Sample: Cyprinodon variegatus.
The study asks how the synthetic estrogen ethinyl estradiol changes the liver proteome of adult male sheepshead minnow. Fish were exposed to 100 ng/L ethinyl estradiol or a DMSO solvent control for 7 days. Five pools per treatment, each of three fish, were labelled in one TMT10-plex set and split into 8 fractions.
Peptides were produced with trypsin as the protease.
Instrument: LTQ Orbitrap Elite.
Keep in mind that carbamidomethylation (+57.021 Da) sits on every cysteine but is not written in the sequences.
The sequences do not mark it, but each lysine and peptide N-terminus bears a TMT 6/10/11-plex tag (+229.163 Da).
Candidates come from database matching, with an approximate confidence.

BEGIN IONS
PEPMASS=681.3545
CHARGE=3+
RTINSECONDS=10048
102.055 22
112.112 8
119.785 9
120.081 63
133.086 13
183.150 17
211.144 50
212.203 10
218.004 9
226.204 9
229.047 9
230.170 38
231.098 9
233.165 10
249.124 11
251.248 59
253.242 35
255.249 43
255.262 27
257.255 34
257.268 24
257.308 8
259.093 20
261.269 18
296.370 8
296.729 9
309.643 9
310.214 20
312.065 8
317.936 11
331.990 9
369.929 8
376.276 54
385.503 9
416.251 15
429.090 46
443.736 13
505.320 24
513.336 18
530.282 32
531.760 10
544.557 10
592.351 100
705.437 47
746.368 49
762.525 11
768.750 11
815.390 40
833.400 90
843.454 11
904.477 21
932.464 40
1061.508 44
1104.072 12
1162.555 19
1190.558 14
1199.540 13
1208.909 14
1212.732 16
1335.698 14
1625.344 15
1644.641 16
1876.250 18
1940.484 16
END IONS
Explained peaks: 376.276 y1 +K | 505.320 y2 +E | 592.351 y3 +S | 705.437 y4 +L | 416.251 b1 +W | 746.368 b4 +NTD | 833.400 b5 +S | 932.464 b6 +V | 1061.508 b7 +E | 1190.558 b8 +E | 815.390 b5-H2O | 904.477 a6 | 1162.555 a8 | 231.098 EE-CO internal | 259.093 EE internal | 102.055 imm E | 120.081 imm F | 230.170 tag ion
Candidate peptides:
  WNTDSVEEFLSEK | confident, 99%
Mods: only the fixed ones
Calculated monoisotopic mass: 2041.0410 Da
Backbone bonds with an ion: 10 of 12
Precursor neutral mass: 2041.042 Da
Order not shown by the fragments: N2-D4